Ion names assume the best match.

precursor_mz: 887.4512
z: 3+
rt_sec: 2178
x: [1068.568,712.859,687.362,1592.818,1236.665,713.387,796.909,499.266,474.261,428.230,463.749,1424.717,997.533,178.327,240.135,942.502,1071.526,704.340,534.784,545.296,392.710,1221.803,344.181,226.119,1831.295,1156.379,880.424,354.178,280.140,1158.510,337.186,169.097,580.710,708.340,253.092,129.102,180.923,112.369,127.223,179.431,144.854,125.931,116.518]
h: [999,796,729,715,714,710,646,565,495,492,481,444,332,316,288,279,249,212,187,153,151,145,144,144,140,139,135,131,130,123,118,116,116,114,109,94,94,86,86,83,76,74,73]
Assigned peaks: 474.26 is y4+; 545.30 is y5+ +A; 713.39 is y7+ +PA; 942.50 is y10+ +GTA; 1071.53 is y11+ +E; 1424.72 is y14+ +PQQ; 712.86 is y14++; 1592.82 is y16+ +PA; 796.91 is y16++; 280.14 is b3+ +HAA; 687.36 is b8+; 344.18 is b8++; 392.71 is b9++ +P; 428.23 is b10++ +A; 463.75 is b11++ +A; 997.53 is b12+ +A; 499.27 is b12++; 1068.57 is b13+ +A; 534.78 is b13++; 1236.67 is b15+ +PA; 129.10 is y1-H2O+; 704.34 is y14-NH3++; 169.10 is int AP; 226.12 is int PQ; 240.14 is int AAP; 354.18 is int PQQ
Sequence: HAAPPAAAPAAAAPAPQQEGTAPAAPTEK
Reliability: high, 90%
Mods: none | Theoretical neutral mass: 2659.3354 Da | Explained intensity: 84% | Bonds covered: 13 of 28 | Neutral mass: 2659.332 Da | Residues the ladder does not order: H1-A3, P4-A8, P14-A15, P16-Q18, G20-A22, P23-A24, P26-K29

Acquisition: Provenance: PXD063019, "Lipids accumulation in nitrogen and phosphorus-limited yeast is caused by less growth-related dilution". Organisms in this study: Yarrowia lipolytica and Rhodotorula toruloides. Recorded for this sample: strain: IFO0880; material: cells; method: label-free data-dependent acquisition, Orbitrap Fusion Lumos. Cleavage enzyme: trypsin. Fragmentation = HCD.